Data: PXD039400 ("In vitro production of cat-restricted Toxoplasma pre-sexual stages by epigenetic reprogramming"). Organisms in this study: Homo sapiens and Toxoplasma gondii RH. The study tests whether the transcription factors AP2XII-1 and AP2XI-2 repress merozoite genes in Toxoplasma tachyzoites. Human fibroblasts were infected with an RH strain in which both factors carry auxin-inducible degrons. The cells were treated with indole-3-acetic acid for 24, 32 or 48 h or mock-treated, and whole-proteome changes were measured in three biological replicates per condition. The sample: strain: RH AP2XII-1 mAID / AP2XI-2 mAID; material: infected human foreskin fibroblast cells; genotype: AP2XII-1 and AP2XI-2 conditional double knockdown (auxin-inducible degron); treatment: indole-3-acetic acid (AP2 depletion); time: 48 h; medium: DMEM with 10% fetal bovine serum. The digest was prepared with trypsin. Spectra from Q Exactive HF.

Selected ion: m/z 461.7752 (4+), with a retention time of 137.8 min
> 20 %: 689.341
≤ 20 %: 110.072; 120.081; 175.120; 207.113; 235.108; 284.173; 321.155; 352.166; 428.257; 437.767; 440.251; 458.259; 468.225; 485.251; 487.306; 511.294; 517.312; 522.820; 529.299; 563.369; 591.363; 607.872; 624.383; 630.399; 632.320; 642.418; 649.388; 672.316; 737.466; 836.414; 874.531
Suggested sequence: KLDTATGLAVHLLQVHK - 99%
Modifications: none | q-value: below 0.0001 | Taxon: Toxoplasma gondii
Assignments:
H immonium	110.072
y2	284.173
y7^2	437.767
b4-H2O	440.251
b4	458.259
y8^2	487.306
y4	511.294
y9^2	522.820
b5	529.299
y11^2	607.872
y5	624.383
y12-H2O^2	649.388
y6	737.466
y7	874.531
Probably mixed in: SFGFFYR/2 at m/z 462.22, with y1 175.120, b2 235.108, y3 485.251, y4 632.320, y5 689.341, y6 836.414